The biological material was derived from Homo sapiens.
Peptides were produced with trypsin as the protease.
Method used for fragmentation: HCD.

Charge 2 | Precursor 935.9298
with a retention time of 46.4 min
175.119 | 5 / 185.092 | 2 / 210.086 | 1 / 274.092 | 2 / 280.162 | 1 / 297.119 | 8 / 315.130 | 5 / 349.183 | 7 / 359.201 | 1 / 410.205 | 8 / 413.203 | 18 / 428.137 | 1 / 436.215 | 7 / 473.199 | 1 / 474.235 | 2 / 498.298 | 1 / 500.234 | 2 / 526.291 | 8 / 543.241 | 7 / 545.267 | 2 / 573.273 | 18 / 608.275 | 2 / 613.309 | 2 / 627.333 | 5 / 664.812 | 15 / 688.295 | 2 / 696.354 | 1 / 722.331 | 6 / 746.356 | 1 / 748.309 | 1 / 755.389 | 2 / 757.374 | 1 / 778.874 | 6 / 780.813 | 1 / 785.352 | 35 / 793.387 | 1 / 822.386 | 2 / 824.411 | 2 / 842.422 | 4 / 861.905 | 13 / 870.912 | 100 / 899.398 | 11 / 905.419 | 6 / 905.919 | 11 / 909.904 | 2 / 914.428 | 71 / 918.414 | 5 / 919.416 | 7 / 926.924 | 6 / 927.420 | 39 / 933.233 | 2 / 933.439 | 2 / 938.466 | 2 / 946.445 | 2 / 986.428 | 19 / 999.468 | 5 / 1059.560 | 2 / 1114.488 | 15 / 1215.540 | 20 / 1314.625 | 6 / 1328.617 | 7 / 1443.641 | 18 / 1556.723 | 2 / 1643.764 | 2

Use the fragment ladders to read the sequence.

The 2+ precursor at m/z 935.9298 corresponds to a neutral mass of 1869.845 Da.

y series, read from the C-terminus, beginning at water plus a proton (19.018):
y1 175.119: +156.101 = R
y3 349.183: +174.064 = tentatively S + S
y4 436.215: +87.032 = S
y5 573.273: +137.058 = H
y6 688.295: +115.022 = D
y7 785.352: +97.057 = P
y8 899.398: +114.046 = N
y9 986.428: +87.030 = S
y10 1114.488: +128.060 = Q
y11 1215.540: +101.052 = T
y12 1328.617: +113.077 = L/I
y13 1443.641: +115.024 = D
y14 1556.723: +113.082 = L/I
y15 1643.764: +87.041 = S
Last y ion to whole peptide (MH+): 227.09 = a stretch of undetermined residues

b series from the N-terminal end, starting value H+ (1.007):
b 315.130: +314.123 = perhaps Q + W (order unknown)
b 543.241: +228.111 = perhaps D + L/I, or E + V, or M + P (order unknown)
b 757.374: +214.133 = perhaps L/I + T (order unknown)

So far the sequence reads <227.09>SLDLTQSNPDHS<174.064>R, with masses in place of the unread parts. Mass does not tell L from I, so L stands for either.

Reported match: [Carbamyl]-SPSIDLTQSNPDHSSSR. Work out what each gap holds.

- [Carbamyl]-SP: calculated 227.091, observed 227.09
- SS: calculated 174.064, observed 174.064
Peptide mass: 1869.845 Da (calculated).

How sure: confident
Labelled peaks: 175.119 = y1; 185.092 = int PS; 210.086 = b2-H2O; 297.119 = b3-H2O; 315.130 = b3; 349.183 = y3; 410.205 = b4-H2O; 413.203 = int PSID; 436.215 = y4; 526.291 = int PSIDL; 543.241 = b5; 573.273 = y5; 608.275 = y11++; 627.333 = int PSIDLT; 664.812 = y12++; 688.295 = y6; 722.331 = y13++; 757.374 = b7; 778.874 = y14++; 785.352 = y7; 822.386 = y15++; 861.905 = y16-H2O++; 870.912 = y16++; 899.398 = y8; 926.924 = parent-H2O++; 927.420 = parent-NH3++; 986.428 = y9; 1114.488 = y10; 1215.540 = y11; 1328.617 = y12; 1443.641 = y13; 1556.723 = y14; 1643.764 = y15